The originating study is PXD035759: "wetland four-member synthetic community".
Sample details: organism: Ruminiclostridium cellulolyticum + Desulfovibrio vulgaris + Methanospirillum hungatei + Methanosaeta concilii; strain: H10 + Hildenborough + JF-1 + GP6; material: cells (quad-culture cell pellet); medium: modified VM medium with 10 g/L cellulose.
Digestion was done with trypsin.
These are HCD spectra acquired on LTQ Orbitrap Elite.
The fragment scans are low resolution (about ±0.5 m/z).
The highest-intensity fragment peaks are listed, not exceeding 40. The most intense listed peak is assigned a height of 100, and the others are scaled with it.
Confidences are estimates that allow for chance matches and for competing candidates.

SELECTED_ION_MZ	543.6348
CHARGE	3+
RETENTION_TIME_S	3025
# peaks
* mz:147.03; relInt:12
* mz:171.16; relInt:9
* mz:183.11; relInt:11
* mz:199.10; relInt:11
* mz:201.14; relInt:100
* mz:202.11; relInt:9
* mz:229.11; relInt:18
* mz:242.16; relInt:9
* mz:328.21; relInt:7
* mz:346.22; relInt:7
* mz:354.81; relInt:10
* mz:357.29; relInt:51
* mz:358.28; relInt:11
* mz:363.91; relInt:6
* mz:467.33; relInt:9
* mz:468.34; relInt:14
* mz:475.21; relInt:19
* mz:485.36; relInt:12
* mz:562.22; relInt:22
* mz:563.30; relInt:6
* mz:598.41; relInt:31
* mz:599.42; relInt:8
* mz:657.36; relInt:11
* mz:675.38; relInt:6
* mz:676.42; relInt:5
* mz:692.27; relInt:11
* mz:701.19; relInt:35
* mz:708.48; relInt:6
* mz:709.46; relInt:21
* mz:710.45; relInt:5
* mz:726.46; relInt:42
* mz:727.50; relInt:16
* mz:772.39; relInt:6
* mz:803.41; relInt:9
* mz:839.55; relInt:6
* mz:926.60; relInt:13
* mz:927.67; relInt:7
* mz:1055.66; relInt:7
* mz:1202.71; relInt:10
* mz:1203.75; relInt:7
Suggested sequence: DLPTFESIQIQPLK
Assignment confidence: high, 99%
Modifications: none
Chemical formula: C75H121N17O23
Calculated mass: 1627.8821 Da
Mass error: +0.3 ppm
Intensity explained: 76%
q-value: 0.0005
Order not fixed by the main ion series: D1-L2, P3-T4, P12-L13
Assignments: 147.03 = y1, 201.14 = a2, 229.11 = b2, 242.16 = y2-18, 357.29 = y3, 358.28 = y3 iso1, 363.91 = y6^2+, 467.33 = y4-18, 468.34 = y4-17, 485.36 = y4, 598.41 = y5, 599.42 = y5 iso1, 675.38 = a6, 701.19 = y12^2+, 708.48 = y6-18, 709.46 = y6-17, 710.45 = y6-17 iso1, 726.46 = y6, 727.50 = y6 iso1, 772.39 = b7-18, 839.55 = y7, 926.60 = y8, 927.67 = y8 iso1, 1055.66 = y9, 1202.71 = y10, 1203.75 = y10 iso1